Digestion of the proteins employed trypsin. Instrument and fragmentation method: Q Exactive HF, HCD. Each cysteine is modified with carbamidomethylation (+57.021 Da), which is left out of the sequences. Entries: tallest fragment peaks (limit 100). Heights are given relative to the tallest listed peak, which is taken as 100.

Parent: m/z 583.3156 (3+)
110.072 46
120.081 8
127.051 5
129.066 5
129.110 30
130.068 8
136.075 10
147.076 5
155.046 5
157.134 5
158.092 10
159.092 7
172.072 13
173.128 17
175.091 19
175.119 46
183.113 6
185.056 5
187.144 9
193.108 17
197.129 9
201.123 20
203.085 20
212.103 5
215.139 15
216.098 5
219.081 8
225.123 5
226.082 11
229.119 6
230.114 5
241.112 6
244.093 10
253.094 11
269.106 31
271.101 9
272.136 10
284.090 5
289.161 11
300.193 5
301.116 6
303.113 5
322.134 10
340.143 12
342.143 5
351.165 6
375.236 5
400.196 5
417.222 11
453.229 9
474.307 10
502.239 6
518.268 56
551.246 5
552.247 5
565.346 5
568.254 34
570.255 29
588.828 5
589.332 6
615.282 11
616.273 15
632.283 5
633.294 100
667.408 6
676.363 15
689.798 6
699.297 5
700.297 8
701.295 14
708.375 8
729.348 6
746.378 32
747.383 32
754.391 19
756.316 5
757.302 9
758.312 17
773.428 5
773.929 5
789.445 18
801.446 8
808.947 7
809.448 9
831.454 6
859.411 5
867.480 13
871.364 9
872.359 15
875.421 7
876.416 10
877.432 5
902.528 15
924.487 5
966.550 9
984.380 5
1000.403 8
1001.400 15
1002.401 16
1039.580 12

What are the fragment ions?
175.119 y(1) +R; 375.236 y(3) +TV; 474.307 y(4) +V; 589.332 y(5) +D; 676.363 y(6) +S; 789.445 y(7) +L; 902.528 y(8) +L; 1039.580 y(9) +H; 588.828 y(10)++ +H; 773.428 y(13)++ +LQQ; 808.947 y(14)++ +A; 203.085 b(2) +MA; 158.092 y(1)-NH3; 708.375 y(12)-NH3++; 175.091 a(2); 110.072 imm. H; 773.929 y(13)++ M+1; 809.448 y(14)++ M+1

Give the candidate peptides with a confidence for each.
MALQQHHLLSDVTVR (prob. 0.99)

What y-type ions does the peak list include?
y1, y3, y4, y5, y6, y7, y8, y9, y10, y13 and y14.